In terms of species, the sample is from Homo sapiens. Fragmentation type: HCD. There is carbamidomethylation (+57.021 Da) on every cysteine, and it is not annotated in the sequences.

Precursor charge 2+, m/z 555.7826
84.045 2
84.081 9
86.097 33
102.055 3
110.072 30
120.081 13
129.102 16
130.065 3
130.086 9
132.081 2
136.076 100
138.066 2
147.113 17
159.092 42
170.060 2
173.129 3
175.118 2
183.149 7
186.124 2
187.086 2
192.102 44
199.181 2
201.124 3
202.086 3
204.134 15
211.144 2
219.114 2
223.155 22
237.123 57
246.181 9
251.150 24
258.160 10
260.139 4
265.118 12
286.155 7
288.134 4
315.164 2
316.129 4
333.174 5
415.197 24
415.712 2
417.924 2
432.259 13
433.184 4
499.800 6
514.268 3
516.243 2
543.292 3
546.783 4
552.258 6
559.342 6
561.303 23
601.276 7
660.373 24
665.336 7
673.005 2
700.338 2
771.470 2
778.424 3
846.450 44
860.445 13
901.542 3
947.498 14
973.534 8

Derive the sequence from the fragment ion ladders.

A precursor at m/z 555.7826 with charge 2+ means a neutral mass of 1109.551 Da.

y ladder (C-terminus first), start = water + proton (19.018):
y1 147.113: +128.095 = K
y2 246.181: +99.068 = V
y3 432.259: +186.078 = W
y4 561.303: +129.044 = E
y5 660.373: +99.070 = V
y6 846.450: +186.077 = W
y7 947.498: +101.048 = T
Spacing between the final y ion and MH+: 163.06 = Y

The peptide comes out as YTWVEWVK, calculated mass 1109.555 Da.

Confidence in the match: very strong, 99%
Peak labels: imm(Y) at 136.08; a(2) at 237.12; y(6) at 846.45; imm(W) at 159.09; WVE internal at 415.20; y(5) at 660.37; y(4) at 561.30; y(1) at 147.11; y(1)-H2O at 129.10; y(7) at 947.50; y(3) at 432.26; b(2) at 265.12; WV-CO internal at 258.16; y(1)-NH3 at 130.09; imm(K-NH3) at 84.08; y(2) at 246.18; WV internal at 286.16; WVEW internal at 601.28; EW internal at 316.13; TW internal at 288.13; TW-CO internal at 260.14; b(3)-H2O at 433.18; precursor-H2O 2+ at 546.78; imm(E) at 102.06; y(4)-H2O at 543.29; VEWV internal at 514.27; imm(E-H2O) at 84.05; TWVE internal at 516.24